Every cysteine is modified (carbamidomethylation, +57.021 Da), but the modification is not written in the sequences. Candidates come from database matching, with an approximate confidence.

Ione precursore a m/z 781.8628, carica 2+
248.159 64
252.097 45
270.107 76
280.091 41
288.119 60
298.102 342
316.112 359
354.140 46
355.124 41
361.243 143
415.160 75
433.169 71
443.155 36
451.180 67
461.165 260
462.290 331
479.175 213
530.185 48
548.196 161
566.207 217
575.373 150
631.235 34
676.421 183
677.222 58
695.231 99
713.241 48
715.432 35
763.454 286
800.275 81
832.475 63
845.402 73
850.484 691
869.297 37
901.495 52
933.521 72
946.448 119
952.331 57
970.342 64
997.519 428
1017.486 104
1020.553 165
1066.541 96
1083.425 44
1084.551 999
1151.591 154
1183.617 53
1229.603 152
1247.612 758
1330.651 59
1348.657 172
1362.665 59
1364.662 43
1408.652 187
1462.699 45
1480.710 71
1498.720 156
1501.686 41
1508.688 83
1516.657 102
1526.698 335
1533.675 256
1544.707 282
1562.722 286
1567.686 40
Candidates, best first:
1. DSTYS(fo)MSSTLTLTK - 30%
2. DS(fo)TYSMSSTLTLTK - 25%
3. DST(fo)YSMSSTLTLTK - 15%
4. (fo)-DSTYSMSSTLTLTK - 10%
The doubt is over which residue is modified.
What each peak is (first sequence): 248.159 [y2] | 361.243 [y3] | 462.290 [y4] | 575.373 [y5] | 676.421 [y6] | 695.231 [b6-H2O] | 713.241 [b6] | 763.454 [y7] | 800.275 [b7] | 832.475 [y8-H2O] | 850.484 [y8] | 869.297 [b8-H2O] | 970.342 [b9-H2O] | 1083.425 [b10-H2O] | 1562.722 [precursor]

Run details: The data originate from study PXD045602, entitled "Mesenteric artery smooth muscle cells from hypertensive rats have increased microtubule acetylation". Origin (species): Rattus norvegicus. The proteins were cleaved with trypsin. These spectra were measured on timsTOF Pro. Fragment peaks have been charge-reduced to 1+ wherever their charge could be determined.